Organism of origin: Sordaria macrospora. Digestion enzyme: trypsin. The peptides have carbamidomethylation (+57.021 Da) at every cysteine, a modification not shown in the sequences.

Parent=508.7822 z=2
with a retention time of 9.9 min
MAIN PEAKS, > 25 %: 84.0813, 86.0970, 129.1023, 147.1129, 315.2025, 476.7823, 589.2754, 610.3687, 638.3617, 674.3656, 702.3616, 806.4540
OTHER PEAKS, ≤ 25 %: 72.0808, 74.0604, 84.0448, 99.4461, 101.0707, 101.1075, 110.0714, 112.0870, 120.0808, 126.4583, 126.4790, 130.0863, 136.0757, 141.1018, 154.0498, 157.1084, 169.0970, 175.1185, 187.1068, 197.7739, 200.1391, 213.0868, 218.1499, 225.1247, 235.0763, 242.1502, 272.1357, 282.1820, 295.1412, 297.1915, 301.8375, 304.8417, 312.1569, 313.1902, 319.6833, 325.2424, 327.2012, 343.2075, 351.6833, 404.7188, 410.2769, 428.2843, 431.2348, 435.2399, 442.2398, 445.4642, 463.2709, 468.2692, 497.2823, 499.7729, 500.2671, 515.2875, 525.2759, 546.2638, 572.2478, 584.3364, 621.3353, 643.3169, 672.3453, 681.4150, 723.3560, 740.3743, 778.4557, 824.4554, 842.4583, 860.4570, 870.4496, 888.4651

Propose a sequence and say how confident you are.
  RDVAM[Oxidation]LPAK, probability 0.99

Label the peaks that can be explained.
476.7823  p-CH4SO++
315.2025  y3
702.3616  b6
638.3617  b6-CH4SO
147.1129  y1
674.3656  a6
589.2754  b5
86.0970  imm(L/I)
129.1023  y1-H2O
806.4540  b8-CH4SO
84.0813  imm(K-NH3)
130.0863  y1-NH3
525.2759  b5-CH4SO
870.4496  b8
442.2398  b4
295.1412  b5++
218.1499  y2
842.4583  a8
169.0970  internal PA
297.1915  y3-H2O
141.1018  internal PA-CO
428.2843  y4
272.1357  b2
500.2671  p-NH3++
431.2348  internal VAM[Oxidation]L
343.2075  a3
200.1391  y2-H2O
112.0870  imm(R-NH3)
351.6833  b6++
499.7729  p-H2O++
72.0808  imm(V)
572.2478  b5-NH3
101.1075  imm(K)
860.4570  y8
282.1820  internal LPA
410.2769  y4-H2O

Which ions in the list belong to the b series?
b2, b4, b5, b6 and b8.